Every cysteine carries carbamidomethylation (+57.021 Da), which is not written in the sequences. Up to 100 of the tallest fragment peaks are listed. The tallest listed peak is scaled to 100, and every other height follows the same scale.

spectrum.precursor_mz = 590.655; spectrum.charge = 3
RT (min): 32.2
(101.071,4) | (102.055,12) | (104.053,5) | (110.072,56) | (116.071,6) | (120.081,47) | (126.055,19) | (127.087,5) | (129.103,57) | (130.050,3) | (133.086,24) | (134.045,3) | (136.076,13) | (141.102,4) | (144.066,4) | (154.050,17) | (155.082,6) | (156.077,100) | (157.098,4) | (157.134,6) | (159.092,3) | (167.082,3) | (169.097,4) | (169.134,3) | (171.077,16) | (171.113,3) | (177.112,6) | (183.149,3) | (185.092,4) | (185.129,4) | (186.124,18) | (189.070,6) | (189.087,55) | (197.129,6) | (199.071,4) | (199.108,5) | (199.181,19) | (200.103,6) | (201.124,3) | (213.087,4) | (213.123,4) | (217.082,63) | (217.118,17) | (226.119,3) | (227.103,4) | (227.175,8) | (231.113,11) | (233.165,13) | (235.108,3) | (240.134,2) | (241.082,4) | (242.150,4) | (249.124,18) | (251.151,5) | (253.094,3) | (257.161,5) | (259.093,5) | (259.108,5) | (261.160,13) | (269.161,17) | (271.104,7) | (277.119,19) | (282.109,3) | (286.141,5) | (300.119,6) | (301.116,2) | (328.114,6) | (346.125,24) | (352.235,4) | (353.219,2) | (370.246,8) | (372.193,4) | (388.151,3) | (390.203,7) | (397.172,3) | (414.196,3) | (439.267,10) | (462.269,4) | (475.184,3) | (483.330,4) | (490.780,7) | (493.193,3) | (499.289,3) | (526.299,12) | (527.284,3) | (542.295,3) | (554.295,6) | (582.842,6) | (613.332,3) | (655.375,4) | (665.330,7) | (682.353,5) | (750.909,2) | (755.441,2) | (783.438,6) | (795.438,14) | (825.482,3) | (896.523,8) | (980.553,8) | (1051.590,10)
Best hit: SEEFLIAGKLQDGLLH
Confidence: 0.99
Intensity explained: 65%; Order not shown by the fragments: S1-E2, G13-L14
Identified fragments: 156.077 y1, 217.082 b2, 110.072 imm. H, 189.087 a2, 120.081 imm. F, 346.125 b3, 199.181 int LI-CO, 277.119 int EF, 249.124 int EF-CO, 186.124 int GK, 269.161 y2, 795.438 y7, 233.165 int FL-CO, 261.160 int FL, 102.055 imm. E, 526.299 y10^2, 439.267 y4, 1051.590 y10, 370.246 int KLQ, 980.553 y9, 227.175 int LI, 490.780 y9^2, 665.330 y6-NH3, 390.203 int EFL, 554.295 y5, 328.114 b3-H2O, 582.842 y11^2, 157.134 int IA-CO, 259.093 int EE, 257.161 int AGK, 286.141 int DGL, 251.151 y2-H2O, 682.353 y6, 259.108 int EF-H2O, 372.193 int EFL-H2O, 199.071 b2-H2O, 242.150 int LQ, 101.071 imm. Q, 185.129 int IA, 241.082 int EE-H2O, 462.269 y8^2, 414.196 int LQDG, 475.184 b4-H2O, 171.113 int GL, 493.193 b4, 301.116 int QDG

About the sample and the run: Sample species: Homo sapiens. Conditions of this sample: strain: EBV-transformed B-lymphoblastoid cell line; material: cells; medium: RPMI with 10% fetal calf serum; extract: HLA-DQ bound peptides, anti-DQ affinity purification and acid elution; method: nano-LC C18, Q Exactive data-dependent acquisition, positive mode. These are HCD spectra.